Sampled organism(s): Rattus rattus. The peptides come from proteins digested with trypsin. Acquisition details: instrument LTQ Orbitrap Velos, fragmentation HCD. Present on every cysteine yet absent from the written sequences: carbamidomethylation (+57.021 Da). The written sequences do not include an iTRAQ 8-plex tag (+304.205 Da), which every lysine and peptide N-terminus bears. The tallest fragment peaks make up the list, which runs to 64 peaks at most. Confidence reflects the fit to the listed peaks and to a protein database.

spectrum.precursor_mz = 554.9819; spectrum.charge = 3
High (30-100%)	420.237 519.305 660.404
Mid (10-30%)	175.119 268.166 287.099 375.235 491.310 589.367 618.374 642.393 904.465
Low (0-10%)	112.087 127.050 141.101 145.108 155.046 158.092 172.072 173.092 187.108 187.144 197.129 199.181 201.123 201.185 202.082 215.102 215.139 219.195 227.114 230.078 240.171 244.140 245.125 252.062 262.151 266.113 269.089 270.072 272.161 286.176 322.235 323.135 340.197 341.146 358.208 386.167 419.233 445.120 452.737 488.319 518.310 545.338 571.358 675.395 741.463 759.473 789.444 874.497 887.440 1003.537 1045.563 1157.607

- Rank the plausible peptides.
  DVVGNDVATILSR
Confidence: secure, 99%

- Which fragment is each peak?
  112.087 -> imm(R-NH3), 158.092 -> y1-NH3, 172.072 -> internal GN, 173.092 -> internal AT, 175.119 -> y1, 187.108 -> internal DV-CO, 187.144 -> internal TI-CO, 197.129 -> internal TI-H2O, 201.123 -> internal LS, 202.082 -> internal ND-CO, 215.102 -> internal DV, 215.139 -> internal TI, 230.078 -> internal ND, 244.140 -> y2-H2O, 245.125 -> y2-NH3, 262.151 -> y2, 268.166 -> internal ATI-H2O, 272.161 -> internal VAT, 286.176 -> internal ATI, 287.099 -> internal GND, 358.208 -> y3-NH3, 375.235 -> y3, 386.167 -> internal VGND, 420.237 -> b1, 488.319 -> y4, 491.310 -> a2, 519.305 -> b2, 571.358 -> y5-H2O, 589.367 -> y5, 618.374 -> b3, 642.393 -> y6-H2O, 660.404 -> y6, 675.395 -> b4, 741.463 -> y7-H2O, 759.473 -> y7, 789.444 -> b5, 874.497 -> y8, 887.440 -> b6-NH3, 904.465 -> b6, 1003.537 -> b7, 1045.563 -> y10, 1157.607 -> b9-H2O

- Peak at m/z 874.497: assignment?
  m/z 874.497 is assigned as y8, that is, the last 8 residues (DVATILSR), charge 1+.